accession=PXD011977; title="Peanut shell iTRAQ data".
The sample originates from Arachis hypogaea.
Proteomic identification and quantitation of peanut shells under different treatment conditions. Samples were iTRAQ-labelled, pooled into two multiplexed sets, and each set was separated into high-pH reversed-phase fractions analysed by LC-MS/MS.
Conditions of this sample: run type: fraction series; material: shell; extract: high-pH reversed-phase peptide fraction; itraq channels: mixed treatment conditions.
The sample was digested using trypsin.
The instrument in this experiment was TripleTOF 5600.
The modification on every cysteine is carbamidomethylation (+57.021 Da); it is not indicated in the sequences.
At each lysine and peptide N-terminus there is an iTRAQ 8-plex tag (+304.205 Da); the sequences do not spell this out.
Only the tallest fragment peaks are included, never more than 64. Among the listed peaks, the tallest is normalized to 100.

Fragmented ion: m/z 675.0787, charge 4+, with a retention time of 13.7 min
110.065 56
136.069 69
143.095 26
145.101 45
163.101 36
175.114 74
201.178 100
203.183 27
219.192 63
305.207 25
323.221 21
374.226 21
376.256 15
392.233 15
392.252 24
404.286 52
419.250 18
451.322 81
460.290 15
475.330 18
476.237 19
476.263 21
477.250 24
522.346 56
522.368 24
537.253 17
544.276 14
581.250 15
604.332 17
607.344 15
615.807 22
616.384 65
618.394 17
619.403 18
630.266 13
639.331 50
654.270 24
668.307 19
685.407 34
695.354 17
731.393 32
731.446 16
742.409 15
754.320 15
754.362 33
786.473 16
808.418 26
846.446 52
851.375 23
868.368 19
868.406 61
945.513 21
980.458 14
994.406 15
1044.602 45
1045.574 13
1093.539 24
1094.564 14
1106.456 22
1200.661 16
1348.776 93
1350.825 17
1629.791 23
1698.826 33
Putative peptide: SSQSNLGDHVGDQSINDYSVDR [90%]
Elemental formula: C103[13C]7H173N34[15N]O44
Precursor error: +10.2 ppm
Bonds covered: 7 of 21
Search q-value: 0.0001
Source protein: Enhancer of mRNA-decapping protein 4 WD40 repeat region domain-containing protein (Ahy_B01g051986, A0A445ANH3)
Species: Arachis hypogaea
Observed mass: 2696.286 Da
Stretches of unproven order: S2-Q3, S4-N5, L6-D8, V10-Q13, S14-I15, N16-R22
Assigned peaks:
110.065 56 unknown
136.069 69 unknown
143.095 26 unknown
145.101 45 unknown
163.101 36 unknown
175.114 74 unknown
201.178 100 unknown
203.183 27 unknown
219.192 63 unknown
305.207 25 unknown
323.221 21 unknown
374.226 21 unknown
376.256 15 unknown
392.233 15 unknown
392.252 24 b1+
404.286 52 unknown
419.250 18 unknown
451.322 81 unknown
460.290 15 unknown
475.330 18 unknown
476.237 19 unknown
476.263 21 unknown
477.250 24 unknown
522.346 56 unknown
522.368 24 unknown
537.253 17 unknown
544.276 14 unknown
581.250 15 unknown
604.332 17 unknown
607.344 15 b3+
615.807 22 b9++
616.384 65 unknown
618.394 17 unknown
619.403 18 unknown
630.266 13 unknown
639.331 50 unknown
654.270 24 unknown
668.307 19 unknown
685.407 34 unknown
695.354 17 unknown
731.393 32 unknown
731.446 16 unknown
742.409 15 unknown
754.320 15 unknown
754.362 33 unknown
786.473 16 unknown
808.418 26 b5+
846.446 52 unknown
851.375 23 y15-H2O++
868.368 19 y7+
868.406 61 unknown
945.513 21 unknown
980.458 14 unknown
994.406 15 unknown
1044.602 45 unknown
1045.574 13 unknown
1093.539 24 b8+
1094.564 14 unknown
1106.456 22 unknown
1200.661 16 unknown
1348.776 93 unknown
1350.825 17 unknown
1629.791 23 b13+
1698.826 33 b14-H2O+